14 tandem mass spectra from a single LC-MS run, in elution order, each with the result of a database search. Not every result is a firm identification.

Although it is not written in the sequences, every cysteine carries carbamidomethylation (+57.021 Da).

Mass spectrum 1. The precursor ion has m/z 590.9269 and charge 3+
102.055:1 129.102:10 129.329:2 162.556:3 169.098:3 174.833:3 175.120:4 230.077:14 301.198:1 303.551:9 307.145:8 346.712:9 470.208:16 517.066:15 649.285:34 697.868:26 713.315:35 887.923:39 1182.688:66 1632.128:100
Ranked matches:
#1 INDMPDDEKDKYCK - fairly confident, 90%
Chemical formula: C73H115N19O28S2; Monoisotopic mass: 1769.7600 Da; Bond coverage: 4 of 13; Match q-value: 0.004; Source protein: Obg-like ATPase 1 (CHLRE_02g104900v5, A8I495)
Fragment assignments: {"307.145": "y2 +CK", "470.208": "y3 +Y", "713.315": "y5 +DK", "649.285": "y10++", "129.102": "y1-H2O", "102.055": "immonium E"}

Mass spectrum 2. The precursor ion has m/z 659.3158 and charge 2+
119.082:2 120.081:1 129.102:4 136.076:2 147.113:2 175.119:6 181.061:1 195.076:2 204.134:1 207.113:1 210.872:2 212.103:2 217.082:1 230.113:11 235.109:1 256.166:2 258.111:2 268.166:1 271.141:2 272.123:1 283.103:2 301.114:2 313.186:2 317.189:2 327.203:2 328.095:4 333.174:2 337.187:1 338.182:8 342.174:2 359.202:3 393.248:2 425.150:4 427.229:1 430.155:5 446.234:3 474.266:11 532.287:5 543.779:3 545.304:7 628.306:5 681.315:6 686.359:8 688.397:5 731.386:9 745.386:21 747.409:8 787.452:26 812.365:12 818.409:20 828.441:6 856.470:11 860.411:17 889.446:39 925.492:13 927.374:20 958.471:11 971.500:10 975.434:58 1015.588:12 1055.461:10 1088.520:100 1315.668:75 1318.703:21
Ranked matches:
#1 TQLDDAEVEAAR - confident, 99%
Chemical formula: C53H88N16O23; Monoisotopic mass: 1316.6208 Da; Bond coverage: 8 of 11; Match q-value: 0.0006; Source protein: Vacuole membrane protein (CHLRE_06g272000v5, A0A2K3DNE8)
Fragment assignments: {"175.119": "y1 +R", "317.189": "y3 +AA", "446.234": "y4 +E", "545.304": "y5 +V", "745.386": "y7 +AE", "860.411": "y8 +D", "975.434": "y9 +D", "1088.520": "y10 +L", "230.113": "b2 +TQ", "212.103": "b2-H2O", "1055.461": "b10-NH3", "272.123": "internal EAA"}
Likely also present: LAAAVASGAAAAAGSR (2+), giving b3 256.166, b4 327.203, y6 532.287, y10 818.409, y11 889.446

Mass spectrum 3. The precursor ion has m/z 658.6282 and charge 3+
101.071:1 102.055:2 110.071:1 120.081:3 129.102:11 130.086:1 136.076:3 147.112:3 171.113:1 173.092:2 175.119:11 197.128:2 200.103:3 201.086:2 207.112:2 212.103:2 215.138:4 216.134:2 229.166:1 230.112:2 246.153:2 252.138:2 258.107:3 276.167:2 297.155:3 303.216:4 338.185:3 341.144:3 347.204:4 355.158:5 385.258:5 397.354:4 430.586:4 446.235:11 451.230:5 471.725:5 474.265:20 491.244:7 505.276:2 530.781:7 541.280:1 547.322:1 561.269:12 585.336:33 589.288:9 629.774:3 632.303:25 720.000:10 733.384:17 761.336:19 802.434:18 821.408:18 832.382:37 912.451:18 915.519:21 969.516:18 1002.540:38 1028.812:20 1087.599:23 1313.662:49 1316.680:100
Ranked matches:
#1 TGGPAAAEQTEEAEADAAER - fairly confident, 90%
Chemical formula: C78H124N24O36; Monoisotopic mass: 1972.8610 Da; Bond coverage: 6 of 19; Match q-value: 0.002; Source protein: Uncharacterized protein (CHLRE_10g442000v5, A0A2K3DAK5)
Fragment assignments: {"175.119": "y1 +R", "446.235": "y4 +AAE", "561.269": "y5 +D", "632.303": "y6 +A", "761.336": "y7 +E", "832.382": "y8 +A", "101.071": "immonium Q", "102.055": "immonium E"}

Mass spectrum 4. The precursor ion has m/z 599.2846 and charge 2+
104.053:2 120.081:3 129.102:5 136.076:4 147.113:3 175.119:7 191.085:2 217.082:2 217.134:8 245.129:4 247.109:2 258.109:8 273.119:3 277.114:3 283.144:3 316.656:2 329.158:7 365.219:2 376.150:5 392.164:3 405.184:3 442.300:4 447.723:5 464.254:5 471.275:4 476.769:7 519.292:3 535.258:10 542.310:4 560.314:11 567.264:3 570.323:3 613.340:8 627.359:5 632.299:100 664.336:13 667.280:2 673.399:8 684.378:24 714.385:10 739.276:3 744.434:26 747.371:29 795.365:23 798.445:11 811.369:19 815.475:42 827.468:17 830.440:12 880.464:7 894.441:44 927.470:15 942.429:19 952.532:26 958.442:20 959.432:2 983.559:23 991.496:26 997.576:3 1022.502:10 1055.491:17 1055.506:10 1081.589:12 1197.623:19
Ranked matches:
#1 AAPFM(+15.99)EAM(+15.99)VAK - fairly confident, 90%
Chemical formula: C52H84N12O16S2; Monoisotopic mass: 1196.5570 Da; Bond coverage: 6 of 10; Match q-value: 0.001; Source protein: Heat shock protein 90C (HSP90C, Q66T67)
Fragment assignments: {"147.113": "y1 +K", "464.254": "y4 +M(+15.99)VA", "664.336": "y6 +EA", "811.369": "y7 +M(+15.99)", "958.442": "y8 +F", "1055.491": "y9 +P", "129.102": "y1-H2O", "747.371": "y7-CH4SO", "894.441": "y8-CH4SO", "991.496": "y9-CH4SO", "104.053": "immonium M", "120.081": "immonium F"}
Likely also present: AGEFYPGTSDR (2+), giving y1 175.119, b3 258.109, y6 632.299, y7 795.365, y8 942.429

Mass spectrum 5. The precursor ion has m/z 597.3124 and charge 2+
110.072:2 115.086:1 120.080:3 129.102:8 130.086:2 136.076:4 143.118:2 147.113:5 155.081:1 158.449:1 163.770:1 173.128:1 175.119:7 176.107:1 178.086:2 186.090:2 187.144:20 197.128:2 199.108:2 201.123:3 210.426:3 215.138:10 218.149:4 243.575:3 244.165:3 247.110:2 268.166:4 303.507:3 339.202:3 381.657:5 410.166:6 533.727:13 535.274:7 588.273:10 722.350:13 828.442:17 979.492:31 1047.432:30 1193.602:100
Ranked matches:
#1 TLASVCGSLSAK - fairly confident, 90%
Chemical formula: C49H88N14O18S; Monoisotopic mass: 1192.6122 Da; Bond coverage: 4 of 11; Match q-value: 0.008; Source protein: Pherophorin domain-containing protein (CHLRE_17g705500v5, A0A2K3CP83)
Fragment assignments: {"147.113": "y1 +K", "218.149": "y2 +A", "722.350": "y7", "979.492": "y10 +ASV", "215.138": "b2 +TL", "129.102": "y1-H2O", "130.086": "y1-NH3", "201.123": "y2-NH3", "197.128": "b2-H2O", "268.166": "b3-H2O", "187.144": "a2"}

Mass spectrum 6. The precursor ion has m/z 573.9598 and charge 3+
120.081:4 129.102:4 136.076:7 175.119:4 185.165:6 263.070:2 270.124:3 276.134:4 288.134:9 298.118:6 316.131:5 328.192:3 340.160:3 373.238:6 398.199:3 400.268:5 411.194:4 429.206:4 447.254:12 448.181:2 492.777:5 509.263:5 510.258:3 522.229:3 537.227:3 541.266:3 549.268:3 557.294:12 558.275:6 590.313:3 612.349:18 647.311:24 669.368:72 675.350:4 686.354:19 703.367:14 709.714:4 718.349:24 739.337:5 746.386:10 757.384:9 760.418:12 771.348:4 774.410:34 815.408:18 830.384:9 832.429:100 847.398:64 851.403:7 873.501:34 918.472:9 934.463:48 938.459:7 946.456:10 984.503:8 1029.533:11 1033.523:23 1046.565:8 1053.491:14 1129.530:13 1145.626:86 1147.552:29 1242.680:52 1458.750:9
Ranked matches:
#1 KANDFAAEVAQQTQAK - fairly confident, 90%
Chemical formula: C73H118N22O26; Monoisotopic mass: 1718.8588 Da; Bond coverage: 7 of 15; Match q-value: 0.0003
Fragment assignments: {"447.254": "y4", "703.367": "y6 +QQ", "774.410": "y7 +A", "429.206": "b4", "647.311": "b6 +FA", "718.349": "b7 +A", "847.398": "b8 +E", "946.456": "b9 +V", "129.102": "y1-H2O", "557.294": "y5-H2O", "686.354": "y6-NH3", "757.384": "y7-NH3", "984.503": "y9-H2O", "411.194": "b4-H2O", "558.275": "b5-H2O", "448.181": "internal ANDF", "120.081": "immonium F"}

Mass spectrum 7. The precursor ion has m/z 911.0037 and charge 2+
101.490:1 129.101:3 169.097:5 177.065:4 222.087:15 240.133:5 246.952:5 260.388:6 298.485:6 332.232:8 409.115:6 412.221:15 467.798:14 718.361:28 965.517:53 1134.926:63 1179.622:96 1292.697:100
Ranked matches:
#1 VSAASLLDVSTTTDKKGK - tentative, 60%
Fragment assignments: {"332.232": "y3 +KGK", "965.517": "y9", "1179.622": "y11 +DV", "1292.697": "y12 +L", "129.101": "y1-H2O", "169.097": "b2-H2O", "240.133": "b3-H2O"}

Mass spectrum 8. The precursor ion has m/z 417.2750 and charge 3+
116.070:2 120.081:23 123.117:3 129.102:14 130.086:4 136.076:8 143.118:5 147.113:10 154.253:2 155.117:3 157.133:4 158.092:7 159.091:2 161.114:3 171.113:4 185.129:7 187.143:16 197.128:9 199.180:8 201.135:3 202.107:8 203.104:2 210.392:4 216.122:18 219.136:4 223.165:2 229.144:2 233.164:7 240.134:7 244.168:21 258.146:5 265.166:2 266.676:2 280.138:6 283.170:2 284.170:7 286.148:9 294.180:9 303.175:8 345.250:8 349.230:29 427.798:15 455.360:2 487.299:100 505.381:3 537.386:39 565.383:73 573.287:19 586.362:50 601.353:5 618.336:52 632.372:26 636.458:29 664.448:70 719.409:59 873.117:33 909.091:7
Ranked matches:
#1 VIRPVVVALQR - fairly confident, 90%
Chemical formula: C57H104N18O13; Monoisotopic mass: 1248.8030 Da; Bond coverage: 4 of 10; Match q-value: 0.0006; Source protein: Uncharacterized protein (CHLRE_19g751197v5, A0A2K3CNG0)
Fragment assignments: {"303.175": "y2 +QR", "487.299": "y4 +AL", "586.362": "y5 +V", "565.383": "b5", "664.448": "b6 +V", "158.092": "y1-NH3", "286.148": "y2-NH3", "537.386": "a5", "636.458": "a6"}

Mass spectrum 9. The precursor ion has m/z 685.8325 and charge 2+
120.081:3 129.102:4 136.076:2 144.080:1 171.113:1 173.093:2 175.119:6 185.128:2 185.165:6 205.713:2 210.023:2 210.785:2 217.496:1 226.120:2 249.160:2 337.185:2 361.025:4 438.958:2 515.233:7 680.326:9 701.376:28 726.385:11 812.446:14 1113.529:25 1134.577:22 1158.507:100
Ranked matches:
#1 LVFDDTVNEYR - leaning, 80%
Fragment assignments: {"175.119": "y1 +R", "680.326": "y5", "1158.507": "y9", "185.165": "a2", "120.081": "immonium F", "136.076": "immonium Y"}

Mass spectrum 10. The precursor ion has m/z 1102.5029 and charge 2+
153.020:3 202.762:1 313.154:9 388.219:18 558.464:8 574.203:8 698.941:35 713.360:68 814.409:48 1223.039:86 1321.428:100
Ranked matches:
#1 GTTAYCFETM(+15.99)LVTPNNPGSK - tentative, 60%
Fragment assignments: {"388.219": "y4", "713.360": "y7 +PNN", "814.409": "y8 +T", "313.154": "b4-H2O"}

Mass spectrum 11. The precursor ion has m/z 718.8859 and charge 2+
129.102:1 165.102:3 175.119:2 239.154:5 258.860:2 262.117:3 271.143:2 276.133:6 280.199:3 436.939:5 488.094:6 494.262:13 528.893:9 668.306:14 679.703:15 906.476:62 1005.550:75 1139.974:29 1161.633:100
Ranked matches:
#1 FQGVVSQLFQQR - fairly confident, 90%
Chemical formula: C65H101N19O18; Monoisotopic mass: 1435.7572 Da; Bond coverage: 4 of 11; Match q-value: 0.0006; Source protein: ATP-dependent Clp protease proteolytic subunit (CHLRE_12g486100v5, A8IL21)
Fragment assignments: {"175.119": "y1 +R", "906.476": "y7", "1005.550": "y8 +V", "1161.633": "y10 +GV", "276.133": "b2 +FQ"}

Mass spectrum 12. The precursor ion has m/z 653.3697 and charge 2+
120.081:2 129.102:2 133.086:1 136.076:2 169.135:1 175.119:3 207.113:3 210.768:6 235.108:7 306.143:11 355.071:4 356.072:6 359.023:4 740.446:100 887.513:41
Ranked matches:
#1 YAALFPQGVLAR - fairly confident, 90%
Chemical formula: C62H96N16O15; Monoisotopic mass: 1304.7241 Da; Bond coverage: 5 of 11; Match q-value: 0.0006; Source protein: THO complex subunit 2 (CHLRE_12g507700v5, A0A2K3D2S9)
Fragment assignments: {"175.119": "y1 +R", "740.446": "y7", "887.513": "y8 +F", "235.108": "b2 +YA", "306.143": "b3 +A", "207.113": "a2", "120.081": "immonium F", "136.076": "immonium Y"}

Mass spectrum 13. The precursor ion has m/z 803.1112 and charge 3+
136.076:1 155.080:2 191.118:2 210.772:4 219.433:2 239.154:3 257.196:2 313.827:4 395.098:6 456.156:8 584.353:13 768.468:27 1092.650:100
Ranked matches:
#1 AFAAVGVDPAIM(+15.99)GVGPAVAIPAAVAR - tentative, 60%
Fragment assignments: {"584.353": "y6", "768.468": "y8 +AI", "1092.650": "y12", "191.118": "a2"}

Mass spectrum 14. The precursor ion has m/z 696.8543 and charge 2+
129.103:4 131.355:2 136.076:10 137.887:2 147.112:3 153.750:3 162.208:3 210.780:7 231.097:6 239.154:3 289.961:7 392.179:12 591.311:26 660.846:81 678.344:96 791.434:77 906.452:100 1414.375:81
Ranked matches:
#1 (-17.03)-QVLYDLSSSLER - fairly confident, 90%
Chemical formula: C61H97N15O22; Monoisotopic mass: 1391.6933 Da; Bond coverage: 4 of 11; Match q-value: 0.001; Source protein: Uncharacterized protein (CHLRE_01g019200v5, A0A2K3E5Y2)
Fragment assignments: {"591.311": "y5", "678.344": "y6 +S", "791.434": "y7 +L", "906.452": "y8 +D", "392.179": "internal LYD", "136.076": "immonium Y"}

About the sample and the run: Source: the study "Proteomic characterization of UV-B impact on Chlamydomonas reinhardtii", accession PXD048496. The sample originates from Chlamydomonas reinhardtii. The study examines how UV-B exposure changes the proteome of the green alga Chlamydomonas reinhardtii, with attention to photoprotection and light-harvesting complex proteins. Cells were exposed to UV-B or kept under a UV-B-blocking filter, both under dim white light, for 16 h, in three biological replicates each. Experimental condition: material: cells, membrane-enriched pellet; treatment: control (UV-B blocked); time: 16 h; medium: High Salt Medium. enzyme=trypsin. Note that the instrument was Q Exactive HF.